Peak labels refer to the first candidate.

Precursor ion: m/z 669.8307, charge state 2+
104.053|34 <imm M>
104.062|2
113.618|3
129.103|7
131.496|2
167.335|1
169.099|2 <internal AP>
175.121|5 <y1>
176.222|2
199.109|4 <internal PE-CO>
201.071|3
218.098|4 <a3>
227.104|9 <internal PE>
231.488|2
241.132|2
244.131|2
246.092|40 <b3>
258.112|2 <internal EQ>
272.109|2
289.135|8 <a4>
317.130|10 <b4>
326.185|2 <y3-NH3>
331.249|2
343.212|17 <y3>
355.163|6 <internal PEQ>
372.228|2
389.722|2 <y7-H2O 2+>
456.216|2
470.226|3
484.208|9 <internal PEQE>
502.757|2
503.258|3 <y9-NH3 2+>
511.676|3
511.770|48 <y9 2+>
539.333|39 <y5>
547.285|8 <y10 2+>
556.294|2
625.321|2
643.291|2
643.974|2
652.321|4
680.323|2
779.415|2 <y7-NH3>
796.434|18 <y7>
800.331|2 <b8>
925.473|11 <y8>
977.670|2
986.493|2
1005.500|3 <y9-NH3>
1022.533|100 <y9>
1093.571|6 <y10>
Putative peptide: GGMAPEQEPVPAR
Conf.: 0.99
Lower-ranked matches: -
PTMs: none
Molecular formula: C56H91N17O19S
Precursor mass error: +5.3 ppm
Share of listed intensity explained: 87%
Bonds covered: 7 of 12
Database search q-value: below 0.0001
Protein: DNA polymerase I (polA, A0A8S0WPX1)
Position in protein: 343-355
Observed mass: 1337.647 Da
Order taken from the database: G1-M3, Q7-E8, P9-V10, P11-A12

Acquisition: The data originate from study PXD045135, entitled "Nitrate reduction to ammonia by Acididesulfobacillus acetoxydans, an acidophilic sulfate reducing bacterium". Sample organism: Acididesulfobacillus acetoxydans. Sample conditions: strain: DSM 29876; material: cells; medium: anoxic basal medium with glycerol and yeast extract; time: mid-exponential phase; treatment: nitrate as electron acceptor (20 mM nitrate). Digestion of the proteins employed trypsin. The mass spectrometer used was Orbitrap Exploris 480, with HCD as the fragmentation method.